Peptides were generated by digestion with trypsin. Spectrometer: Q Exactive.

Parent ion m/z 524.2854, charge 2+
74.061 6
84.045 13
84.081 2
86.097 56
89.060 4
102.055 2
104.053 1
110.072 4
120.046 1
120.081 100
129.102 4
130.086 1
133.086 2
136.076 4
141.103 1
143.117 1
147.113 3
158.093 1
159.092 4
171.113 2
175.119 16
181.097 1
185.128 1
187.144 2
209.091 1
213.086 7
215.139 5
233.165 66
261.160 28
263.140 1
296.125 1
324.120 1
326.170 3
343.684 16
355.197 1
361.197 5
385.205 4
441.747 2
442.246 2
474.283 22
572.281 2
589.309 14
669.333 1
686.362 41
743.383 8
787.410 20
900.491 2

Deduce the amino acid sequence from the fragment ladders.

The 2+ precursor ion, m/z 524.2854, has neutral mass 1046.556 Da.

y series (read from the C-terminus; start 19.018, water plus a proton):
y1 175.119: +156.101 = R
y2 361.197: +186.078 = W
y3 474.283: +113.086 = L/I
y4 589.309: +115.026 = D
y5 686.362: +97.053 = P
y6 787.410: +101.048 = T
y7 900.491: +113.081 = L/I
MH+ - last y ion: 147.07 = F

The matched peptide is FLTPDLWR, calculated mass 1046.555 Da. The steps do not tell L from I, so the letters chosen there are not shown by the ladders.

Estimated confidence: 99%
Assignments: 120.081 (Imm-F), 233.165 (a2), 86.097 (Imm-L/I), 686.362 (y5), 261.160 (b2), 474.283 (y3), 787.410 (y6), 343.684 (y5^2+), 175.119 (y1), 589.309 (y4), 213.086 (int(PD)), 74.061 (Imm-T), 215.139 (int(LT)), 361.197 (y2), 159.092 (Imm-W), 385.205 (y6-18^2+), 326.170 (int(PDL)), 442.246 (y7-18^2+ isotope), 187.144 (int(LT-28)), 900.491 (y7), 441.747 (y7-18^2+), 572.281 (y4-17), 669.333 (y5-17), 158.093 (y1-17)